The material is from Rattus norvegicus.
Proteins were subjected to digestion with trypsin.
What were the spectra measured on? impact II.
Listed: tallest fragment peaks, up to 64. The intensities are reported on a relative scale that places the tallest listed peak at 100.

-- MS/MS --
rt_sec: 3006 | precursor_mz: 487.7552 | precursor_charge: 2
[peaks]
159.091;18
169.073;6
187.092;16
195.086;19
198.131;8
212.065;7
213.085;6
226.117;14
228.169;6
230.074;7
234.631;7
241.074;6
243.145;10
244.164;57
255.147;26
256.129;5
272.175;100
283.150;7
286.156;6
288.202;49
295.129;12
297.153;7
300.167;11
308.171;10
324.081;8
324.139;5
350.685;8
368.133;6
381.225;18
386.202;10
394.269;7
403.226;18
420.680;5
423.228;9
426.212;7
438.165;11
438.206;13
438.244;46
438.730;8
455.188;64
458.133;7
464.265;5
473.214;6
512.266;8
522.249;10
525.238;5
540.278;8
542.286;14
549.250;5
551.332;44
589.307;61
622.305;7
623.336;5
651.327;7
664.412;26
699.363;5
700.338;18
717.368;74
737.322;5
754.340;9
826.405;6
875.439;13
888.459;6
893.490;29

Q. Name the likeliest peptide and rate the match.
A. SGIQWDLR
Confidence in the match: near certain

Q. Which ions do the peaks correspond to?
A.
y2: 288.202
y3: 403.226
y4: 589.307
y5: 717.368
b4: 386.202
y5-NH3: 700.338
W immonium: 159.091

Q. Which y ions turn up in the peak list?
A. y2, y3, y4 and y5.

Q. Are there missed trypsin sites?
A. It has none.